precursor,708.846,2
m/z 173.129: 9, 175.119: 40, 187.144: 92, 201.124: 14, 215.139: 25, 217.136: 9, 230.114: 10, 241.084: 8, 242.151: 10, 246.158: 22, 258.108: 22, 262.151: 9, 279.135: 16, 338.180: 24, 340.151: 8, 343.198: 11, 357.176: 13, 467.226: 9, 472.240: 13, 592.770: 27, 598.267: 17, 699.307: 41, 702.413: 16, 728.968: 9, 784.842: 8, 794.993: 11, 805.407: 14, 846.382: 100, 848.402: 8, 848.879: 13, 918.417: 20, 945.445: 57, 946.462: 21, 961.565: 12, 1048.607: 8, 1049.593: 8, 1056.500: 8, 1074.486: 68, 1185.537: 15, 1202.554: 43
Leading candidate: TLQEVFTMEYR (99%)
Formula: C63H97N15O20S
Intensity explained: 72%
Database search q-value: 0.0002
Order taken from the database: T1-L2
Fragment assignments:
m/z 173.129: 9 "?", 175.119: 40 "y1", 187.144: 92 "a2", 201.124: 14 "?", 215.139: 25 "b2", 217.136: 9 "?", 230.114: 10 "internal QE-CO", 241.084: 8 "?", 242.151: 10 "internal LQ", 246.158: 22 "?", 258.108: 22 "internal QE", 262.151: 9 "?", 279.135: 16 "?", 338.180: 24 "y2", 340.151: 8 "?", 343.198: 11 "b3", 357.176: 13 "internal QEV", 467.226: 9 "y3", 472.240: 13 "b4", 592.770: 27 "y9-H2O++", 598.267: 17 "y4", 699.307: 41 "y5", 702.413: 16 "?", 728.968: 9 "?", 784.842: 8 "?", 794.993: 11 "?", 805.407: 14 "?", 846.382: 100 "y6", 848.402: 8 "?", 848.879: 13 "?", 918.417: 20 "?", 945.445: 57 "y7", 946.462: 21 "?", 961.565: 12 "?", 1048.607: 8 "?", 1049.593: 8 "?", 1056.500: 8 "?", 1074.486: 68 "y8", 1185.537: 15 "y9-NH3", 1202.554: 43 "y9"

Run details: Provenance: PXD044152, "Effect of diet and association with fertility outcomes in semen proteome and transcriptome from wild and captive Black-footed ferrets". Material from Mustela nigripes was analysed. Semen from wild and captive black-footed ferrets kept on different diets (wild prairie dog diet, control horsemeat diet, vitamin E supplemented diet, carcass diet) was profiled by proteomics and transcriptomics to explore links between diet, captivity and fertility. For proteomics, semen from animals of the same diet group was pooled because protein amounts were small. Semen pellets lysed in RIPA buffer with protease/phosphatase inhibitors; S-Trap tryptic digestion; C18 nanoLC (60 min) on Orbitrap Exploris 480, data-dependent top-30 HCD acquisition; label-free quantification with MSFragger/IonQuant. Recorded for this sample: material: semen (pooled by diet group); method: C18 nanoLC 60 min, Orbitrap Exploris 480, data-dependent acquisition. Proteins were digested with trypsin.